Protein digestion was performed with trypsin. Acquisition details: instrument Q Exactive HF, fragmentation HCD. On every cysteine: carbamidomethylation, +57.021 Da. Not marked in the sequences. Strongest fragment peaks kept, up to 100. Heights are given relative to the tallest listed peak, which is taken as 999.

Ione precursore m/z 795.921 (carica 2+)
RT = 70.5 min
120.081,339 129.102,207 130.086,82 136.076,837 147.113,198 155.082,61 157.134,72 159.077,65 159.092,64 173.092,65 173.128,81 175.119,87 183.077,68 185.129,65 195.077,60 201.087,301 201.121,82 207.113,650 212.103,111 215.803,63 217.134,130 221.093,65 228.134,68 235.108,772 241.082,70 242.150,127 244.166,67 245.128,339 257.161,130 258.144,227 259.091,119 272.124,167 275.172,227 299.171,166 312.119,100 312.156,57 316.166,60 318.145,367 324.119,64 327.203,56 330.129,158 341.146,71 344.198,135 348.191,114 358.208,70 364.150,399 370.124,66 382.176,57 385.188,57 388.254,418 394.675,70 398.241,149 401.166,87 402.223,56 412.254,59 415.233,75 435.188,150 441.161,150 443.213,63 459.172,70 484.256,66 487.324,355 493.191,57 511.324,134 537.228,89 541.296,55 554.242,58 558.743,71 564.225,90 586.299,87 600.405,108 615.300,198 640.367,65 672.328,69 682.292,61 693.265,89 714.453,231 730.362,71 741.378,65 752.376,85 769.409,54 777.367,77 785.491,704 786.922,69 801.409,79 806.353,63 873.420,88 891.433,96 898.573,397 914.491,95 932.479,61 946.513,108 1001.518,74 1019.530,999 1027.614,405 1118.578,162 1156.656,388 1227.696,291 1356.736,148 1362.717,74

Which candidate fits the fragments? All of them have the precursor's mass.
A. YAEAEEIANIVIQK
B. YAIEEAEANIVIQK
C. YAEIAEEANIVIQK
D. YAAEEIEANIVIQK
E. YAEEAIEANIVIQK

Answer: A

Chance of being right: 99%
Peak identities:
* 147.11 = y1
* 275.17 = y2
* 388.25 = y3
* 487.32 = y4
* 600.41 = y5
* 714.45 = y6
* 785.49 = y7
* 898.57 = y8
* 1027.61 = y9
* 1156.66 = y10
* 1227.70 = y11
* 1356.74 = y12
* 235.11 = b2
* 364.15 = b3
* 435.19 = b4
* 564.23 = b5
* 693.27 = b6
* 806.35 = b7
* 129.10 = y1-H2O
* 130.09 = y1-NH3
* 257.16 = y2-H2O
* 258.14 = y2-NH3
* 207.11 = a2
* 786.92 = precursor-H2O++
* 157.13 = IA-CO internal
* 173.09 = AE-CO internal
* 183.08 = AE-H2O internal
* 185.13 = IA internal
* 201.09 = AE internal
* 228.13 = NI internal
* 241.08 = EE-H2O internal
* 242.15 = IQ internal
* 259.09 = EE internal
* 272.12 = AEA internal
* 299.17 = IAN internal
* 312.12 = EAE-H2O internal
* 327.20 = NIV internal
* 330.13 = EAE internal
* 398.24 = ANIV internal
* 401.17 = AEAE internal
* 412.25 = IANI internal
* 443.21 = AEEI internal
* 459.17 = EAEE internal
* 136.08 = imm(Y)